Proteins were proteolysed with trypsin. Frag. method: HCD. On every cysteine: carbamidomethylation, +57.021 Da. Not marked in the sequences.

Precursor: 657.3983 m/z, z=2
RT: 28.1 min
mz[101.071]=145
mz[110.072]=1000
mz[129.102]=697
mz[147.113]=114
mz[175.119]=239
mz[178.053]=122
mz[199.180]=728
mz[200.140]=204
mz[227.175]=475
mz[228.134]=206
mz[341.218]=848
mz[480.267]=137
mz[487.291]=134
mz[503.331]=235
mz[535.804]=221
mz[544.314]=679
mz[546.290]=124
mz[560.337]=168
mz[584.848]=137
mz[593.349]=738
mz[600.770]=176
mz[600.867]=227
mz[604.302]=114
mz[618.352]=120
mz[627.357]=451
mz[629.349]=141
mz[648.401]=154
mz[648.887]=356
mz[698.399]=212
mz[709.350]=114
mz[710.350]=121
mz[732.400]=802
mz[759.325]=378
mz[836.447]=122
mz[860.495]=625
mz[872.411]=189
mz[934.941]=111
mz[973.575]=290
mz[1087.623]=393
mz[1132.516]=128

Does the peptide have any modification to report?
Nope.

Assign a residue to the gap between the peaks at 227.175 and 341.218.
The match is asparagine (N): gap 114.043, residue mass 114.043.

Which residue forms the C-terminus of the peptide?
K = lysine.

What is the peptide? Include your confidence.
LLNLKNDSLRK (very strong)

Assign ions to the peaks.
341.218 -> b3, 732.400 -> y6, 199.180 -> a2, 129.102 -> y1-H2O, 544.314 -> y9^2, 860.495 -> y7, 227.175 -> b2, 1087.623 -> y9, 648.887 -> prec-NH3^2, 973.575 -> y8, 503.331 -> y4, 535.804 -> y9-NH3^2, 228.134 -> internal-LN, 200.140 -> internal-LN-CO, 487.291 -> y8^2, 618.352 -> y5, 147.113 -> y1